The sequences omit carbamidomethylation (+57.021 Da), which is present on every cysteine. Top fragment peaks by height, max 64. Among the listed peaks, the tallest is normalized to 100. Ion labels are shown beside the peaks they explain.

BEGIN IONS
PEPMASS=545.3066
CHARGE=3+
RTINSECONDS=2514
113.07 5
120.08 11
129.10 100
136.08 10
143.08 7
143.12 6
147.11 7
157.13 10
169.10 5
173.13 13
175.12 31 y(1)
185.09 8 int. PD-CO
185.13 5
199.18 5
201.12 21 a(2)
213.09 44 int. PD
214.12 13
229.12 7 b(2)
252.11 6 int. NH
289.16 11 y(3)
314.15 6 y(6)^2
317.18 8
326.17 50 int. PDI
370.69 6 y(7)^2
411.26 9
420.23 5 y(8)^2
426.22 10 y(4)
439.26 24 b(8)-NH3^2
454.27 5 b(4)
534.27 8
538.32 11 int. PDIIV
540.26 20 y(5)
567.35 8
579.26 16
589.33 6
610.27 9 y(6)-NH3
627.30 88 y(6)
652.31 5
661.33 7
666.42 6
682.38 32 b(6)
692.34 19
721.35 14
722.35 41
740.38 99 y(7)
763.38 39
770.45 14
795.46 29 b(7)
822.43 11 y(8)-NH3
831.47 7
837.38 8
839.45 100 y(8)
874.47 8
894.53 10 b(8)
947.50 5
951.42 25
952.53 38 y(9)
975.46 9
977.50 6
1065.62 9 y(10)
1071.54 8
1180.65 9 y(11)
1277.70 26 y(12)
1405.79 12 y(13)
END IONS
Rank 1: DLKPDIIVISNHGGR
Confidence: 99%
Modified residues: none; Elemental formula: C71H120N22O22; Calculated monoisotopic mass: 1632.8948 Da; Share of listed intensity explained: 61%; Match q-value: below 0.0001; Precursor neutral mass: 1632.898 Da

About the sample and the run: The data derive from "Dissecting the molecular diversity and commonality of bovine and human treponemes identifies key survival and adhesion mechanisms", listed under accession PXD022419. The sample: organism: Treponema phagedenis; material: cell pellet. The enzyme used for digestion was trypsin. MS instrument: Q Exactive.